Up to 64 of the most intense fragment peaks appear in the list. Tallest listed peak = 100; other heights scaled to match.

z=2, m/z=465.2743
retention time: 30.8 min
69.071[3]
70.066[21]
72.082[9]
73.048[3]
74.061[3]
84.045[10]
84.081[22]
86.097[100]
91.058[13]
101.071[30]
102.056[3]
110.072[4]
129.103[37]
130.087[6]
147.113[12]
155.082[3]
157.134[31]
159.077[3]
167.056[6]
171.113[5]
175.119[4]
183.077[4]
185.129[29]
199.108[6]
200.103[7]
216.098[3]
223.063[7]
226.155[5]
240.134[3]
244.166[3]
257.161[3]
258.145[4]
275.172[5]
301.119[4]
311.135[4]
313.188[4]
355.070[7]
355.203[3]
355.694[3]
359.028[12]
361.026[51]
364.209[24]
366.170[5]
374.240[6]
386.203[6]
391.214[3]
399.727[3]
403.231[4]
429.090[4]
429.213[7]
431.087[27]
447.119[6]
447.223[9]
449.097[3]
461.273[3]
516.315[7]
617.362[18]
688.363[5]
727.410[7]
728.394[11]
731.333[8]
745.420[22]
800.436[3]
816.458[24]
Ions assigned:
| m/z | ion |
|---|---|
| 74.06 | immonium T |
| 84.05 | immonium Q-17 |
| 84.08 | immonium K-17 |
| 86.10 | immonium L/I |
| 101.07 | immonium Q |
| 129.10 | y1-18 |
| 130.09 | y1-17 |
| 147.11 | y1 |
| 157.13 | a2 |
| 185.13 | b2 |
| 200.10 | int AQ |
| 257.16 | y2-18 |
| 258.15 | y2-17 |
| 275.17 | y2 |
| 313.19 | b3 |
| 364.21 | y6-18^2 |
| 386.20 | y3-17 |
| 399.73 | y7-18^2 |
| 403.23 | y3 |
| 516.32 | y4 |
| 617.36 | y5 |
| 727.41 | y6-18 |
| 728.39 | y6-17 |
| 745.42 | y6 |
| 816.46 | y7 |
Top hit: IAQTLQQK
Conf.: confident
Elemental formula: C40H72N12O13; Error: -0.1 ppm; Matched intensity: 60%; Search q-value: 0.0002; Measured neutral mass: 928.534 Da

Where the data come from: The sample is from Drosophila melanogaster. Conditions of this sample: strain: S2R+; material: cells; genotype: control knockdown (lacZ dsRNA). Cleaved with trypsin. Instrument and fragmentation method: Q Exactive Plus, HCD.